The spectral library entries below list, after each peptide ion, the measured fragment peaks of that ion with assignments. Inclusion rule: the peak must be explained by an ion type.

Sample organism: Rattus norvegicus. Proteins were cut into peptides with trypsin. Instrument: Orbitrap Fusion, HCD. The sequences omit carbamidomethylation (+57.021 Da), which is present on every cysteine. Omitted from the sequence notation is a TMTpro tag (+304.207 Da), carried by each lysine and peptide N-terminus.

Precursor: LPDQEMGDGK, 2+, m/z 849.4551
305.2143	47	intact tag
341.1453	8	int PDQ
390.3033	51	a1
418.2982	100	b1
451.3193	15	y1
470.1880	10	int PDQE
508.3409	44	y2
623.3673	9	y3
630.3776	19	b3
680.3885	22	y4
758.4360	5	b4
811.4283	10	y5
887.4780	4	b5
940.4714	9	y6
1018.5194	4	b6
1051.5059	6	y7-NH3
1068.5281	10	y7
1190.5623	7	b8
1280.6078	34	y9
Est. probability: 0.99

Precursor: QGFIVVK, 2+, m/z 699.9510
120.0809	8	F immonium
305.2144	38	intact tag
318.1812	10	int GFI
405.2777	14	a1
417.2493	7	int GFIV
433.2729	56	b1
451.3198	100	y1
472.2881	7	b2-H2O
490.2943	27	b2
550.3884	60	y2
609.3677	30	a3
637.3625	77	b3
649.4566	44	y3
691.4357	5	precursor-NH3^2
722.4518	18	a4
750.4465	71	b4
762.5405	14	y4
821.5202	10	a5
849.5150	59	b5
909.6075	6	y5
920.5853	4	a6
948.5825	34	b6
966.6302	19	y6
Est. probability: 0.99

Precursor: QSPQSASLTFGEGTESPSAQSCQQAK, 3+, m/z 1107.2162
120.0808	15	F immonium
200.1030	9	int AQ
226.1186	10	int PQ
244.0927	12	int GEG
305.2143	23	intact tag
384.1877	24	int PQSA
433.2727	63	b1
451.3199	100	y1
471.2195	12	int PQSAS
492.3101	10	a2
520.3050	93	b2
522.3569	97	y2
633.3892	14	y3-NH3
650.4155	50	y3
704.8648	25	y10^2
705.3627	26	y10^2 M+1
745.4164	46	b4
761.4471	12	y4-NH3
778.4741	20	y4
832.4483	30	b5
885.4755	14	b6-H2O
903.4852	50	b6
938.5034	27	y5
972.5060	29	b7-H2O
990.5162	45	b7
1025.5365	48	y6
1085.5902	13	b8-H2O
1103.6017	34	b8
1136.5673	13	y7-NH3
1153.5940	21	y7
1186.6383	16	b9-H2O
1204.6497	36	b9
1224.6282	10	y8
1351.7147	9	b10
1352.7201	11	b10 M+1
1495.7483	16	y11
Est. probability: 0.99

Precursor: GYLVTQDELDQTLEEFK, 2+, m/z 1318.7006
305.2143	50	intact tag
362.2360	50	b1
451.3199	100	y1
497.3041	28	a2
525.2992	69	b2
598.3890	42	y2
610.3875	20	a3
638.3828	98	b3
727.4302	33	y3
737.4512	79	b4
838.4987	17	b5
856.4741	25	y4
1081.5853	33	b7
Est. probability: 0.99